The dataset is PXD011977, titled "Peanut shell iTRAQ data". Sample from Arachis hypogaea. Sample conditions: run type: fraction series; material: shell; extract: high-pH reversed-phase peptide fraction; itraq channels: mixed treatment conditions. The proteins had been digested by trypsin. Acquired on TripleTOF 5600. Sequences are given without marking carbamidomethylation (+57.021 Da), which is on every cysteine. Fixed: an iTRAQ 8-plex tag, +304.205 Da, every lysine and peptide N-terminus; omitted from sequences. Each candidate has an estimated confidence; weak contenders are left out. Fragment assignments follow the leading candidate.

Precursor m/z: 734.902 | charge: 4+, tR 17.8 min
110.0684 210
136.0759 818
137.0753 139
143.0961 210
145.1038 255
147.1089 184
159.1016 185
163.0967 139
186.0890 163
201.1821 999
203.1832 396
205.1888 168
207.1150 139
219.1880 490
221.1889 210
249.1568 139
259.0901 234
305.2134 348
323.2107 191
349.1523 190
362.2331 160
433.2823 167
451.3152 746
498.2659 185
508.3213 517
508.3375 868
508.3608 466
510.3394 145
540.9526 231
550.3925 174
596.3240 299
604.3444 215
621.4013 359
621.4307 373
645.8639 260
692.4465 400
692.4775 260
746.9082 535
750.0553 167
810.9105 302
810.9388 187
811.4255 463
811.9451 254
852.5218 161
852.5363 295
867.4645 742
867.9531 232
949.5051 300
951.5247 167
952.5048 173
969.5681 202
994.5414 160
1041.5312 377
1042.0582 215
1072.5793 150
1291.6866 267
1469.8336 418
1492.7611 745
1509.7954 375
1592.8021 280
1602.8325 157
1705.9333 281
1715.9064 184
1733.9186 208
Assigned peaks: 451.3152 is y1 +K; 508.3375 is y2 +G; 621.4307 is y3 +I; 969.5681 is y6 +NYA; 852.5363 is b2 +KD; 596.3240 is b5^2+ +HSD; 645.8639 is b6^2+ +V; 1492.7611 is b8 +SN(+0.98); 746.9082 is b8^2+; 498.2659 is b8^3+; 810.9388 is b9^2+ +Q; 540.9526 is b9^3+; 1733.9186 is b10 +L; 867.4645 is b10^2+; 1041.5312 is b13^2+ +YAN; 1602.8325 is b9-18; 1715.9064 is b10-18; 1705.9333 is a10; 110.0684 is H immonium; 136.0759 is Y immonium; 305.2134 is cleaved tag
Interpretation: KDHSDVSN(+0.98)QLYANYAIGK
How sure: 0.75
Competing matches: KDHSDVSNQ(+0.98)LYANYAIGK, 0.25
Measured neutral mass: 2935.579 Da